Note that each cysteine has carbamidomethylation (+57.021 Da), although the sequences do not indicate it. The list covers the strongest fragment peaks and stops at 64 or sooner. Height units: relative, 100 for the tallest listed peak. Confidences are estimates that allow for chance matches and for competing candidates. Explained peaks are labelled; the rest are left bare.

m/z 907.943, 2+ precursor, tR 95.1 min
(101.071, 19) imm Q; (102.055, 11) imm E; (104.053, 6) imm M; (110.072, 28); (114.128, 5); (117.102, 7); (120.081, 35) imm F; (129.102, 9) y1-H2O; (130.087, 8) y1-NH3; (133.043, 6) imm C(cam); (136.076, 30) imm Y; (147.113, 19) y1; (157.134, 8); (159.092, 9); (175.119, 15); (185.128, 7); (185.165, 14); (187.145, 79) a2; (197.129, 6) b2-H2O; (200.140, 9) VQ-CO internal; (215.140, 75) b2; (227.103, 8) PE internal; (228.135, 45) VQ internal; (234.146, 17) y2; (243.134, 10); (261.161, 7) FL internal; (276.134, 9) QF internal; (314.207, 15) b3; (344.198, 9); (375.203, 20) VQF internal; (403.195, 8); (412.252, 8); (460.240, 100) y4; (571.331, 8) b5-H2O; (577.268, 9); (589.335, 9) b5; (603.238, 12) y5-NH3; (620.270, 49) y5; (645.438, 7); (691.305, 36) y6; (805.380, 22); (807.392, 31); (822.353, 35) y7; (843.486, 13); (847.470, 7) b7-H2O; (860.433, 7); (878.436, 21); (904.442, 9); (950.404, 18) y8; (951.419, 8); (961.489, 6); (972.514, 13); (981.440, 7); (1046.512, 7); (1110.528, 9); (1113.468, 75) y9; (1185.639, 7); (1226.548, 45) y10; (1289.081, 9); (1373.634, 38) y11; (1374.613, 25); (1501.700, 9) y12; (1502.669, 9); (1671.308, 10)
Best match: TIVQFLYQMACPESK
Assignment confidence: 99%
Mods: only the fixed ones
Chemical formula: C81H127N19O24S2
Theoretical neutral mass: 1813.8743 Da
Bonds covered: 12 of 14
Protein's organism: Drosophila melanogaster
Precursor neutral mass: 1813.871 Da

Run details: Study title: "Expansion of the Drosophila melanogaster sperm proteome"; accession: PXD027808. Material from Drosophila melanogaster was analysed. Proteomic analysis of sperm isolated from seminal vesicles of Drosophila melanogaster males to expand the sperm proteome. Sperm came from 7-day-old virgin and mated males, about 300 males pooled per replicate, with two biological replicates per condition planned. The sample: strain: w1118; material: sperm from seminal vesicles; time: 7 days old; medium: cornmeal medium. The peptides come from proteins digested with trypsin. Spectra were acquired on Q Exactive.